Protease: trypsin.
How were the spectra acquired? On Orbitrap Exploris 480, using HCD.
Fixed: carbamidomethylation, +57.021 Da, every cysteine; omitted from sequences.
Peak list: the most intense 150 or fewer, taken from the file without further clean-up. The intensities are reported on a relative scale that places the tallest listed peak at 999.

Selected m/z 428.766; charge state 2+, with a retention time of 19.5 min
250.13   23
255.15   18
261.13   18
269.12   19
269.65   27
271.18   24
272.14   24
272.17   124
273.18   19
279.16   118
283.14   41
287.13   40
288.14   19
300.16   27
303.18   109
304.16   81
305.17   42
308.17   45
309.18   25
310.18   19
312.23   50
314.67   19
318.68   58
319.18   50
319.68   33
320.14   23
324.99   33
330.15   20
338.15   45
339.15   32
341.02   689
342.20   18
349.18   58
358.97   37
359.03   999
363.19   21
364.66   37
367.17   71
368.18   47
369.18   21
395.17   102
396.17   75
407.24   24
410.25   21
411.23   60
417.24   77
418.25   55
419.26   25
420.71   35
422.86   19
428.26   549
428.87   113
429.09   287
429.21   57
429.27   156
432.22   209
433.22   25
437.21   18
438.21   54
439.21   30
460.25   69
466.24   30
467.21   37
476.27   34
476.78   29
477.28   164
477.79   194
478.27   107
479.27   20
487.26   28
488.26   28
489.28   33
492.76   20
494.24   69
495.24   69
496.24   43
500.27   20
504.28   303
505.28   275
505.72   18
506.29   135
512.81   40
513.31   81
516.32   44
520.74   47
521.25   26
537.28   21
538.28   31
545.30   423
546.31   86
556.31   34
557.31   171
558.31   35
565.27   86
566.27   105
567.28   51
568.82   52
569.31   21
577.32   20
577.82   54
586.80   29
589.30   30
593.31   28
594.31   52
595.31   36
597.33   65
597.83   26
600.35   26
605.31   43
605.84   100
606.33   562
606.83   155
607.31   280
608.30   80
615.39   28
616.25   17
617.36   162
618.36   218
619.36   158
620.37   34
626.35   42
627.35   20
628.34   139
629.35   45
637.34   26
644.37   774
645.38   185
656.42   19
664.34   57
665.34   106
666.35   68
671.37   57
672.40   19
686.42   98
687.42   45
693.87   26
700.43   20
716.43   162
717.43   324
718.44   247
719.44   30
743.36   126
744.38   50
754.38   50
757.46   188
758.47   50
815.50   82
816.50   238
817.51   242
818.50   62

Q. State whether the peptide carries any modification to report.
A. No modifications to list.

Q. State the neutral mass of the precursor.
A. The calculation (m/z − 1.00728) × 2 returns 855.517 Da.

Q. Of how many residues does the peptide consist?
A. 8 amino acid residues.

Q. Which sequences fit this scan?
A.
- VLVLEAGR: 98%

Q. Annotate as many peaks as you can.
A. y3 +AGR 303.18, y4 +E 432.22, y5 +L 545.30, y6 +V 644.37, y7 +L 757.46, b3 +VLV 312.23, y4 isotope 433.22, y5 isotope 546.31, y6 isotope 645.38, y7 isotope 758.47
Looks chimeric with: AGEAHVVLSLER [z=3] - y2 304.16, y3 417.24, y4 504.28, b6 565.27, y5 617.36, b7 664.34, y6 716.43, y7 815.50